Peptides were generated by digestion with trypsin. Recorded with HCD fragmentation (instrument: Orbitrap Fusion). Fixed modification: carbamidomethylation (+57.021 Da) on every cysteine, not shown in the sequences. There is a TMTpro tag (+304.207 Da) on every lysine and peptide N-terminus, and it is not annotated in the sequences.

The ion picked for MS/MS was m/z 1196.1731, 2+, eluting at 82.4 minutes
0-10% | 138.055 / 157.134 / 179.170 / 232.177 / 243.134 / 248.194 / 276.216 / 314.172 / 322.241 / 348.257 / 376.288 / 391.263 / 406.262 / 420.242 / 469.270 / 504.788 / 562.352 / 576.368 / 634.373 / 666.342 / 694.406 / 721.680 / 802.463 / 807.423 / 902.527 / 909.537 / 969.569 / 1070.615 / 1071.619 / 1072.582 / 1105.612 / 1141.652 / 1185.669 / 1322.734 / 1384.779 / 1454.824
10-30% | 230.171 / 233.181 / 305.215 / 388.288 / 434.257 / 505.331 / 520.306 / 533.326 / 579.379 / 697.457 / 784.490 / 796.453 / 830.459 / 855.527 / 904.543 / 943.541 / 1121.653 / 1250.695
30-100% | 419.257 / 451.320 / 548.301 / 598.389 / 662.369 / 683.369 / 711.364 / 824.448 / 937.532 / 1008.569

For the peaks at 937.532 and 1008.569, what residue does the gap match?
The gap comes to 71.037. The residue that fits is alanine (A), residue mass 71.037.

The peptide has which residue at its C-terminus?
K, lysine.

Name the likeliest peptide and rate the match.
#1 NEYLLALEATNASVFK, firm

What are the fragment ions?
y1	451.32
y2	598.39
y3	697.46
y4	784.49
y5	855.53
y6	969.57
y7	1070.62
y8	1141.65
y11	1454.82
b1	419.26
b2	548.30
b3	711.36
b4	824.45
b5	937.53
b6	1008.57
b7	1121.65
b8	1250.70
b4-17	807.42
a1	391.26
a2	520.31
a3	683.37
a4	796.45
a5	909.54
LE internal	243.13
ALE internal	314.17
tag ion	305.22
y7 iso1	1071.62